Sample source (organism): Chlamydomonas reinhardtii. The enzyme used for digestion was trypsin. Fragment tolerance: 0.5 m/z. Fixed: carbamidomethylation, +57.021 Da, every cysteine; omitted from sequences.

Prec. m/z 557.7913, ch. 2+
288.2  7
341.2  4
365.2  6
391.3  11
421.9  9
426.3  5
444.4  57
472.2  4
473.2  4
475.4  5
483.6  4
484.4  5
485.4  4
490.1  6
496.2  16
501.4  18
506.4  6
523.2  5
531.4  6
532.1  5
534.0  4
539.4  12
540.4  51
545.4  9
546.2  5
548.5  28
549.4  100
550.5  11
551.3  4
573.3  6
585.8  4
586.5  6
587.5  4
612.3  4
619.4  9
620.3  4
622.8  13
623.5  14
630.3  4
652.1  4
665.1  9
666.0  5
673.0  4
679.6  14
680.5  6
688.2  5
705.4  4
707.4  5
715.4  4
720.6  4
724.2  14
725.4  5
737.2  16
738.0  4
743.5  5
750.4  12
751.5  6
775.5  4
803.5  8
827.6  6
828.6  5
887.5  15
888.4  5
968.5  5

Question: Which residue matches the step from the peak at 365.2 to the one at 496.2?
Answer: A difference of 131.0 is observed; it matches methionine (M), residue mass 131.0.

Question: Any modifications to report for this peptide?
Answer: No modification to report.

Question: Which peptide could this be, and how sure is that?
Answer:
* LNHMLDMLK [99%]

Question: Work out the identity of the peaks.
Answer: 391.3 is y3, 619.4 is y5, 750.4 is y6, 887.5 is y7, 444.4 is y7^2, 501.4 is y8^2, 365.2 is b3, 496.2 is b4, 724.2 is b6, 968.5 is b8, 707.4 is b6-NH3, 620.3 is y5 13C, 725.4 is b6 13C, 751.5 is y6 13C, 888.4 is y7 13C